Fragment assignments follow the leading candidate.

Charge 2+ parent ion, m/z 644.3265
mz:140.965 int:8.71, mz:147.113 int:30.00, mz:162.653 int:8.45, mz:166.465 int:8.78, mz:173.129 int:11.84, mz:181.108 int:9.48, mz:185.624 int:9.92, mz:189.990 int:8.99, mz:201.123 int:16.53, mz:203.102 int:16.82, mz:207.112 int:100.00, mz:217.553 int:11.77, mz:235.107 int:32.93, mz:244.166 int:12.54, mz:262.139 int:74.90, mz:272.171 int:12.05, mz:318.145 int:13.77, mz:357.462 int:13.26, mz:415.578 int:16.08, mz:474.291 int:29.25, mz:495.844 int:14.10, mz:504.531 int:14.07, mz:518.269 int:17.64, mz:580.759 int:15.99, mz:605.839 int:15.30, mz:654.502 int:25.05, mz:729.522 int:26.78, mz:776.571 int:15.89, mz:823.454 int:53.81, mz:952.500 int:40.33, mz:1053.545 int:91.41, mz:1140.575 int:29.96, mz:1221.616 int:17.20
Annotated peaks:
147.113	y1 +K
262.139	y2 +D
474.291	y4 +LV
823.454	y7 +TTF
952.500	y8 +E
1053.545	y9 +T
1140.575	y10 +S
235.107	b2 +FS
518.269	y9-18^2
318.145	b3-18
207.112	a2
203.102	TT internal
Sequence: FSTETTFLVDK
Probability correct: 99%
Molecular formula: C59H90N12O20
Error: -0.8 ppm
Intensity explained: 64%
Bonds covered: 7 of 10
Species: Mus musculus
Order not fixed by the main ion series: T5-F7, L8-V9

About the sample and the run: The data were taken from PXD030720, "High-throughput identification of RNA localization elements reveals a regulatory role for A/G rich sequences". Organism of origin: Mus musculus. Desthiobiotinylated in vitro transcribed RNA probes on streptavidin beads incubated with differentiated CAD or N2a cell lysate; eluates TCA-precipitated, microwave-assisted trypsin digestion; nanoAcquity UPLC with Q Exactive, HCD; MaxQuant label-free. Protease: trypsin. The measurements were made on Q Exactive HF. The peak lists were processed by MaxQuant, which moves fragments of known charge to their 1+ m/z.